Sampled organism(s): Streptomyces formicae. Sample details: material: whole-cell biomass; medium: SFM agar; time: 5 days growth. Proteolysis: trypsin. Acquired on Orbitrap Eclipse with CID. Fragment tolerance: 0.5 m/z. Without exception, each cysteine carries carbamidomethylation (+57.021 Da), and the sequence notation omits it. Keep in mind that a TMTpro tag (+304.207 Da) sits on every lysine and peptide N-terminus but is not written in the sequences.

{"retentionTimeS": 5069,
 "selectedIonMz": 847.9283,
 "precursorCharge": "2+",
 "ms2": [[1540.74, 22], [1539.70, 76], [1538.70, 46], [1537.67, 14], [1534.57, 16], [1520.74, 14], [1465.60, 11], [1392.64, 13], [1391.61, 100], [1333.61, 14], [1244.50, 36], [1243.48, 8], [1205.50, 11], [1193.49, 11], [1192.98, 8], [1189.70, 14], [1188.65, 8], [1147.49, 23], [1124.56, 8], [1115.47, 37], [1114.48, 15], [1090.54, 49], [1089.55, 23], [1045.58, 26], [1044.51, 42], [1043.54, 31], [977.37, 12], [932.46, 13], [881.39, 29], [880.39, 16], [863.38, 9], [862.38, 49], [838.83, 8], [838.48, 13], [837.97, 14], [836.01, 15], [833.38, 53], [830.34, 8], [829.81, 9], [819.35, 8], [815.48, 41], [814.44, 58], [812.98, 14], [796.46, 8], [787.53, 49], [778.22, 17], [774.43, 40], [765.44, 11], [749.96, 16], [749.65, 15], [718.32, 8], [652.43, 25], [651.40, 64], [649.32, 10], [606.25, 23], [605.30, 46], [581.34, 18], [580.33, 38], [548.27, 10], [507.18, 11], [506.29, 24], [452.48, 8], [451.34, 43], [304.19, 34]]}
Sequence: GWGLDVLCADER (0.99)
Calculated mass: 1693.8418 Da; Intensity explained: 32%; Backbone bonds with an ion: 10 of 11; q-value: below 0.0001; Measured neutral mass: 1693.842 Da; Residues the ladder does not order: A9-D10
What each peak is:
304.19	y2 +ER
862.38	y7
977.37	y8 +D
1090.54	y9 +L
1147.49	y10 +G
1333.61	y11 +W
548.27	b2 +GW
605.30	b3 +G
718.32	b4 +L
833.38	b5 +D
932.46	b6 +V
1045.58	b7 +L
1205.50	b8 +C
1391.61	b10 +AD
1520.74	b11 +E
606.25	b3 isotope
863.38	y7 isotope
1392.64	b10 isotope